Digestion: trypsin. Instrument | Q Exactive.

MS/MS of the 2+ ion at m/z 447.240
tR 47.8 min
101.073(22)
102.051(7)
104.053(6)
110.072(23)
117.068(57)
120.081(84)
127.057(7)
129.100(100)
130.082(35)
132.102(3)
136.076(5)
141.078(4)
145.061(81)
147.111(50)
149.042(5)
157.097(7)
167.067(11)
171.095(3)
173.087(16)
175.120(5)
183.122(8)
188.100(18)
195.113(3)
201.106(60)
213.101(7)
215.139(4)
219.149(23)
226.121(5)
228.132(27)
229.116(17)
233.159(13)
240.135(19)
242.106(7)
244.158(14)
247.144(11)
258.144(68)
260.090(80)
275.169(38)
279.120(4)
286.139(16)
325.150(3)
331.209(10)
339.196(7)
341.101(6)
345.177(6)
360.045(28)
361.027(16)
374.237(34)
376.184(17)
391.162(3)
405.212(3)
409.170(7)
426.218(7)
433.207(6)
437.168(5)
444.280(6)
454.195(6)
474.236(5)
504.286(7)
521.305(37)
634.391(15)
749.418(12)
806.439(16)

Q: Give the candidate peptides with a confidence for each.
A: SGDLFVQK
Chance of being right: 0.99
Other contenders: -

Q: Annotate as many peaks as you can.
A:
| m/z | ion |
|---|---|
| 120.081 | imm F |
| 145.061 | b2 |
| 260.090 | b3 |
| 258.144 | y2-NH3 |
| 147.111 | y1 |
| 275.169 | y2 |
| 521.305 | y4 |
| 374.237 | y3 |
| 228.132 | int(VQ) |
| 219.149 | int(FV-CO) |
| 376.184 | int(DLF) |
| 229.116 | int(DL) |
| 286.139 | int(GDL) |
| 806.439 | y7 |
| 634.391 | y5 |
| 749.418 | y6 |
| 247.144 | int(FV) |
| 504.286 | y4-NH3 |
| 433.207 | int(GDLF) |

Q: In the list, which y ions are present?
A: y1, y2, y3, y4, y5, y6 and y7.

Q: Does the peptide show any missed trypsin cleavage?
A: Zero missed sites.

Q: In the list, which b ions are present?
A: b2 and b3.